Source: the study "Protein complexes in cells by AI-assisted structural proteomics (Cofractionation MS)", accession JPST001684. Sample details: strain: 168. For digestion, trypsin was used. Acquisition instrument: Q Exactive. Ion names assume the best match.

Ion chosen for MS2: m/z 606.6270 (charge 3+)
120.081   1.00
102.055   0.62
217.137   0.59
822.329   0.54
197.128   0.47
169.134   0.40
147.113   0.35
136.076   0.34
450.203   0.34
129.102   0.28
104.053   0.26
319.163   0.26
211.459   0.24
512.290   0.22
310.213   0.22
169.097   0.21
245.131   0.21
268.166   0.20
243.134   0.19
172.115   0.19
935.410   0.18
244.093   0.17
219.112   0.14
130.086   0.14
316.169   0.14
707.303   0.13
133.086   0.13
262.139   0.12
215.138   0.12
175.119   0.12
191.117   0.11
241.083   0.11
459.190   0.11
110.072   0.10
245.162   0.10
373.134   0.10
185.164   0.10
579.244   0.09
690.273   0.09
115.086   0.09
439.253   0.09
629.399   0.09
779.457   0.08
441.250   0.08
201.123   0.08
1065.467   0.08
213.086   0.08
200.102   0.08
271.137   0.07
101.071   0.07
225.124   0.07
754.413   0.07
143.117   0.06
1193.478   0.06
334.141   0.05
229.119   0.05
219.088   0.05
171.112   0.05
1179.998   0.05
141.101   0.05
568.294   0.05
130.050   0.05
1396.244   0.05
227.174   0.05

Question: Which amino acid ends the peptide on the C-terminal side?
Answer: Lysine, i.e. K.

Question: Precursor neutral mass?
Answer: 1816.859 Da; that is (m/z − 1.00728) times 3.

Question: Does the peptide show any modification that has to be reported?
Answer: Negative.

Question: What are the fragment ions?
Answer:
- y1 +K, 147.11
- y2 +D, 262.14
- y3 +G, 319.16
- y4 +M, 450.20
- y5 +E, 579.24
- y6 +Q, 707.30
- y7 +D, 822.33
- y8 +L, 935.41
- b2 +MI, 245.13
- b3 +A, 316.17
- b5 +PV, 512.29
- b7 +LE, 754.41
- y1-H2O, 129.10
- y1-NH3, 130.09
- y6-NH3, 690.27
- a2, 217.14
- int APV, 268.17
- int PVL, 310.21
- int DQE, 373.13
- int PVLE, 439.25
- int PVLEE, 568.29
- immonium Q, 101.07
- immonium E, 102.06
- immonium M, 104.05

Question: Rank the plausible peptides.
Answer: MIAPVLEELDQEMGDK
Probability: 0.99

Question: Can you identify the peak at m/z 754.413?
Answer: m/z 754.413 is b7: the first 7 residues (MIAPVLE), charge 1+.

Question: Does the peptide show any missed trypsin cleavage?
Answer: No missed cleavages.

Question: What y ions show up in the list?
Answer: y1, y2, y3, y4, y5, y6, y7 and y8.

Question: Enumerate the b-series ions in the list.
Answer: b2, b3, b5 and b7.